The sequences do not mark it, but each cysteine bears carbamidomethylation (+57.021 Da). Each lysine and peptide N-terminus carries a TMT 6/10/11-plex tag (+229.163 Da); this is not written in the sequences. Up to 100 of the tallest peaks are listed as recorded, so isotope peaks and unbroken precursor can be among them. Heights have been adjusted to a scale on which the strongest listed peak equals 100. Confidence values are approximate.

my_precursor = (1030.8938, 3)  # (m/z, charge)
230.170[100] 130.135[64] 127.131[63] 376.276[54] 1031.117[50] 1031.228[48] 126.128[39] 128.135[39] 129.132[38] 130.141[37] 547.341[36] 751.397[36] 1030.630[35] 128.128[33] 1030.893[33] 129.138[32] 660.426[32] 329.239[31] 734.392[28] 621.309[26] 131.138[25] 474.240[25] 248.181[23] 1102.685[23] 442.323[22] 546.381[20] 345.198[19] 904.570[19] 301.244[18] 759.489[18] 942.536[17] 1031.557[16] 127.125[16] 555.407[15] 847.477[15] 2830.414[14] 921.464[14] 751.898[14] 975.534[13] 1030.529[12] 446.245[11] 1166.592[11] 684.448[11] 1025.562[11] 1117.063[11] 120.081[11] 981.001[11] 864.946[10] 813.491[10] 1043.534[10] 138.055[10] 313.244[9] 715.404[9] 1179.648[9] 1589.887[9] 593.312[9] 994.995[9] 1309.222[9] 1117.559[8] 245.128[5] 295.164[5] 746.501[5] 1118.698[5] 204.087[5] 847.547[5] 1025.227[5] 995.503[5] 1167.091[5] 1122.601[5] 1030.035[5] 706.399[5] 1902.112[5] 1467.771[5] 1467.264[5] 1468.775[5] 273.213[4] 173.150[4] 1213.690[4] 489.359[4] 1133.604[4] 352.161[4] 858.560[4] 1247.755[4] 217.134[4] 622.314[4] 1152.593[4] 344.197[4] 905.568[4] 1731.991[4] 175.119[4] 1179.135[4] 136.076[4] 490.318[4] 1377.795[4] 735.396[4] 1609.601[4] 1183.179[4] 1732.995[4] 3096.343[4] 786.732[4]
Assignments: 120.081 Imm-F | 126.128 tag reporter | 127.125 tag reporter | 127.131 tag reporter | 128.128 tag reporter | 128.135 tag reporter | 129.132 tag reporter | 129.138 tag reporter | 130.135 tag reporter | 130.141 tag reporter | 131.138 tag reporter | 217.134 internal-FP-CO | 230.170 whole tag | 245.128 internal-FP | 344.197 internal-PFV | 345.198 b1 | 376.276 y1 | 446.245 a2 | 474.240 b2 | 490.318 y2 | 547.341 y3 | 593.312 a3 | 621.309 b3 | 622.314 b3 isotope | 660.426 y4 | 706.399 a4 | 734.392 b4 | 735.396 b4 isotope | 751.397 b11++ | 751.898 b11++ isotope | 759.489 y5 | 847.477 b5 | 858.560 y6 | 921.464 b14++ | 975.534 b6 | 994.995 b15++ | 995.503 b15++ isotope | 1025.227 precursor-NH3+++ | 1025.562 precursor-NH3+++ isotope | 1030.893 precursor+++ | 1031.228 precursor+++ isotope | 1031.557 precursor+++ 2nd isotope | 1043.534 b16++ | 1102.685 y8 | 1117.063 b17++ | 1117.559 b17++ isotope | 1122.601 y18++ | 1133.604 b8 | 1166.592 b18++ | 1167.091 b18++ isotope | 1179.135 y19++ | 1179.648 y19++ isotope | 1309.222 y21++ | 1589.887 y12
Possible peptides:
  DEFLIQASPRDPENFPFVVLGNK	very high
PTMs: only the fixed ones | Elemental formula: C137[13C]8H222N32[15N]2O40 | Monoisotopic mass: 3089.6592 Da | Intensity explained: 71% | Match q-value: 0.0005 | Source protein: Ras-related protein Rab-7a (RAB7A, P51149) | Position in protein: 104-126 | Observed mass: 3089.660 Da | Stretches of unproven order: A7-S8, P9-D11, P12-N14

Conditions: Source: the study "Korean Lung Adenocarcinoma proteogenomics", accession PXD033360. Taxon: Homo sapiens. The sample: material: lung tissue; clinical group: never-smoker lung adenocarcinoma without EGFR or ALK alteration; extract: tryptic peptides, high-pH reversed-phase fraction, global proteome; fraction: 2. Enzymatic digestion was performed using trypsin. The fragmentation method was HCD, and the measurements were made on Q Exactive.